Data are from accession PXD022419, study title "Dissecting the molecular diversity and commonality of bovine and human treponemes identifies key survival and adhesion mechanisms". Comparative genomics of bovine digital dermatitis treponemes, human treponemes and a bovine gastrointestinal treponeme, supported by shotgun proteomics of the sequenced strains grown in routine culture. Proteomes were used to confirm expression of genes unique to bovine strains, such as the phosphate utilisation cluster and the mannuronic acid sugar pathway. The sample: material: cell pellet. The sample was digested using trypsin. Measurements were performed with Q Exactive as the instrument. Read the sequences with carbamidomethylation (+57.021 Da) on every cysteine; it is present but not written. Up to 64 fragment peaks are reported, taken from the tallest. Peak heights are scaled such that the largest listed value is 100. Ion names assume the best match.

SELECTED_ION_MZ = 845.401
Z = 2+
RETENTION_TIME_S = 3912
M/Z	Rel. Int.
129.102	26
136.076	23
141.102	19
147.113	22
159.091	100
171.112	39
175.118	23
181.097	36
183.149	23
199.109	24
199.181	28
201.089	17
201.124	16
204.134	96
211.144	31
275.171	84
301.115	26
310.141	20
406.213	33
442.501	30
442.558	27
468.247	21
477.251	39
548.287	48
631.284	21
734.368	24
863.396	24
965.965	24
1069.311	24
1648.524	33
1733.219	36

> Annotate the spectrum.
129.102 [y1-H2O], 147.113 [y1], 159.091 [imm(W)], 171.112 [int(PT-CO)], 181.097 [int(PT-H2O)], 183.149 [a2], 199.109 [int(PT)], 201.089 [int(EA)], 204.134 [y2], 211.144 [b2], 275.171 [y3], 406.213 [y4], 477.251 [y5], 548.287 [y6], 734.368 [y7]

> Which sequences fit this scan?
1. LPTEAEWEWAAMAGK (confident, 99%)